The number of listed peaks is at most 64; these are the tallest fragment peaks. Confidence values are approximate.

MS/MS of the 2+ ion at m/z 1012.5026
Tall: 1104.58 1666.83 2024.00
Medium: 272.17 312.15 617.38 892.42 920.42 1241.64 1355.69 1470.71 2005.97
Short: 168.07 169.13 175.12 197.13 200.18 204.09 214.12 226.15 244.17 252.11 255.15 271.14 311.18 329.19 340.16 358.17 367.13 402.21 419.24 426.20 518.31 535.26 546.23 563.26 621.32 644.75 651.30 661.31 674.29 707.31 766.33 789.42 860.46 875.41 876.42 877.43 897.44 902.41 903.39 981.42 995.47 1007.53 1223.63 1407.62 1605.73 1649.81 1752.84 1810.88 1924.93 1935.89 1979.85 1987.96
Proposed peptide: VNGSPVDNHPFAGDVVFPR
Certainty: 0.99
Mods: none | Chemical formula: C91H134N26O27 | Share of listed intensity explained: 84% | Bond coverage: 16 of 18 | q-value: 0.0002 | From protein: Neural cell adhesion molecule L1-like protein (CHL1, O00533) | Protein positions: 366-384 | Taxon: Homo sapiens | Order not fixed by the main ion series: P5-V6, G13-D14
Matched peaks:
169.13 internal-PV-28
175.12 y1
197.13 internal-PV
214.12 b2
252.11 internal-NH
255.15 y2-17
271.14 b3
272.17 y2
312.15 internal-PVD
340.16 b4-18
358.17 b4
402.21 y3-17
419.24 y3
426.20 internal-PVDN
518.31 y4
563.26 internal-PVDNH
617.38 y5
621.32 y11^2
651.30 b7-18
766.33 b8-17
789.42 y7
860.46 y8
877.43 y16^2
892.42 a9
897.44 y17-17^2
902.41 b9-18
903.39 b9-17
920.42 b9
1007.53 y9
1104.58 y10
1223.63 y11-18
1241.64 y11
1355.69 y12
1407.62 b14
1470.71 y13
1649.81 y15-17
1666.83 y15
1752.84 b17
1810.88 y17
1924.93 y18
2024.00 prec

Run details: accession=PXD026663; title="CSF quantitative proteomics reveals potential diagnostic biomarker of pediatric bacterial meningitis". Species sampled: Homo sapiens. Conditions of this sample: material: cerebrospinal fluid. Digest: trypsin. Analysis was carried out on Q Exactive. Where isotope peaks gave a fragment's charge, it was converted to its singly charged m/z.